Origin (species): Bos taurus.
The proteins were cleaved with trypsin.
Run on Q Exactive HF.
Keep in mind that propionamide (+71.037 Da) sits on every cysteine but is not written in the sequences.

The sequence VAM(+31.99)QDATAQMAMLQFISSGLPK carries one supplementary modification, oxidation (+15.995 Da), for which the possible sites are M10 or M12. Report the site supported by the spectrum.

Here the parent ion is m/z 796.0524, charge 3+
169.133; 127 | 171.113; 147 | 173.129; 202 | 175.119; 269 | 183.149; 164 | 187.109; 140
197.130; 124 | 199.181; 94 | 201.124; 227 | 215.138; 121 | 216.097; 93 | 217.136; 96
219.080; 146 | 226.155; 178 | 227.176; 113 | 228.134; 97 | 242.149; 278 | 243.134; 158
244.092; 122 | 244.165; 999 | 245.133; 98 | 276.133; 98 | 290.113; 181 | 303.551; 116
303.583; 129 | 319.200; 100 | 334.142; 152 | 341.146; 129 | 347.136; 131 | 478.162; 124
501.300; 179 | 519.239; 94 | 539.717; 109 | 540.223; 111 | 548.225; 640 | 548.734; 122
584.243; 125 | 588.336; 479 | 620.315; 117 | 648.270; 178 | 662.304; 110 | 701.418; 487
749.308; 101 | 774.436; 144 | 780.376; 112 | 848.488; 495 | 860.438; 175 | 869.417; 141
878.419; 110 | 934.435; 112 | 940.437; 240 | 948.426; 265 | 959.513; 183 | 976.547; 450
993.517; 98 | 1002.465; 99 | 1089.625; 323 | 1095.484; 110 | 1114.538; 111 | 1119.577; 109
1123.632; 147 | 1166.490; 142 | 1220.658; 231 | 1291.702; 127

Placement on M10 fits b11 at 1166.490, y11 at 1220.658 and y12 at 1291.702; placement on M12 does not. Site = M10; peptide = VAM(+31.99)QDATAQM(+15.99)AMLQFISSGLPK.

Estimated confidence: 0.90
Labelled peaks: 244.165 is y2; 501.300 is y5; 588.336 is y6; 701.418 is y7; 848.488 is y8; 976.547 is y9; 1089.625 is y10; 1220.658 is y11; 1291.702 is y12; 171.113 is b2; 334.142 is b3; 648.270 is b6; 749.308 is b7; 948.426 is b9; 1166.490 is b11; 226.155 is y2-H2O; 242.149 is y5-H2O++; 959.513 is y9-NH3; 173.129 is int(IS-CO); 201.124 is int(IS); 216.097 is int(QD-CO); 217.136 is int(ML-CO); 219.080 is int(M(+15.99)A); 244.092 is int(QD); 245.133 is int(ML); 276.133 is int(QF); 347.136 is int(AQM(+15.99)); 478.162 is int(AM(+31.99)QD)